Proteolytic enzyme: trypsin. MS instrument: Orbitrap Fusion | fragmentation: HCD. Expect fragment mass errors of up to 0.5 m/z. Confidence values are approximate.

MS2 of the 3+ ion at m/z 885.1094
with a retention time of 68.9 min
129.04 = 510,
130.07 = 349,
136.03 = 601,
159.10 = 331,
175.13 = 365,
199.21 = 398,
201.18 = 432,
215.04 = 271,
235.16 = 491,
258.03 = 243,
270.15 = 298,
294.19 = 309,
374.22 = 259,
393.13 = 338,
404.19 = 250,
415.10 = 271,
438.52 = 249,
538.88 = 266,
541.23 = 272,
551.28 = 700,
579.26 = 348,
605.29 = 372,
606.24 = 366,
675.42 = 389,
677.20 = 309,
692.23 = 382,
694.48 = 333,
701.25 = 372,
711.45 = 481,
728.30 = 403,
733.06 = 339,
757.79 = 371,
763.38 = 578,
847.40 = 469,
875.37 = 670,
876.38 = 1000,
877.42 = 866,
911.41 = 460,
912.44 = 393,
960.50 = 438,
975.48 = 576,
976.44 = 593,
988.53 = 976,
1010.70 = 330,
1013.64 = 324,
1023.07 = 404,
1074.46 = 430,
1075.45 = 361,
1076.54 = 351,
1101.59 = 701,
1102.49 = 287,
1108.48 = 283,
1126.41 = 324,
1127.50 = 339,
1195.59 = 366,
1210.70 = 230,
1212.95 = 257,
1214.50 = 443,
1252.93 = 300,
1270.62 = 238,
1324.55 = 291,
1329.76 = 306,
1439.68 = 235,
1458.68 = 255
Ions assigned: 294.19 y2 +M[Oxidation]K | 551.28 y4 +EQ | 1108.48 y9 | 1195.59 y10 +S | 1324.55 y11 +E | 1439.68 y12 +D | 215.04 b4(2+) | 728.30 b7 +NDA | 875.37 b8 +F | 438.52 b8(2+) | 988.53 b9 +I | 1101.59 b10 +I | 1329.76 b12 +LD | 1458.68 b13 +E | 129.04 y1-H2O | 404.19 y3-H2O | 1102.49 b10 iso1
First choice: GRTLNDAFIILDESQNTTIEQM[Oxidation]K, near certain
PTMs: oxidation on M22 | Molecular formula: C112H185N31O41S | Calculated monoisotopic mass: 2652.3065 Da | Mass error: -0.0 ppm | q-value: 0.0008 | Residues the ladder does not order: G1-L4, N5-A7, Q15-I19, E20-Q21, M22-K23